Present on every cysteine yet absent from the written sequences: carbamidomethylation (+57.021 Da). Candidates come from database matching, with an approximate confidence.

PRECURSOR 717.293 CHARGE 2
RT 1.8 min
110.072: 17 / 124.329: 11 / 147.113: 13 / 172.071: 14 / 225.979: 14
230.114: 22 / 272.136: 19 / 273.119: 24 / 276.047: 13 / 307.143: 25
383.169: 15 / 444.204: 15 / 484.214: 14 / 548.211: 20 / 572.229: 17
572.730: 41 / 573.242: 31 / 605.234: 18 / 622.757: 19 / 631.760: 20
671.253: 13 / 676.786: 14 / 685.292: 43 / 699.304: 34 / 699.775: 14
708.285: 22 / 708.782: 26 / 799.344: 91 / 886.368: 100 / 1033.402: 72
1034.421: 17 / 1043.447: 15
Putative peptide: GNTQM(ox)SPEEHCK
Confidence: confident
Theoretical neutral mass: 1432.5711 Da
Matched intensity: 78%
Bonds covered: 9 of 11
Peak identities:
886.368: y7
799.344: y6
1033.402: y8
685.292: p-CH4SO++
572.730: y9-NH3++
573.242: y4
708.782: p-NH3++
307.143: y2
273.119: b3
708.285: p-H2O++
230.114: internal-TQ
548.211: b5
631.760: y10++
622.757: y10-H2O++
572.229: y9-H2O++
110.072: imm. H
444.204: y3
383.169: b4-H2O
172.071: b2
484.214: b5-CH4SO
147.113: y1

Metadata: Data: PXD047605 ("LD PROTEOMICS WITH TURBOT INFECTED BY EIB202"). Species of origin: Scophthalmus maximus. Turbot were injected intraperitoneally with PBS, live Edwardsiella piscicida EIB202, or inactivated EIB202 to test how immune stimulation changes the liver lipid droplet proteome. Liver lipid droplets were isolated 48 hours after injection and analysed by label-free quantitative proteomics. Sample details: material: liver lipid droplets; time: 48 hours post-injection; treatment: PBS injection (control). Digest: trypsin. The mass spectrometer used was Q Exactive HF, with HCD as the fragmentation method.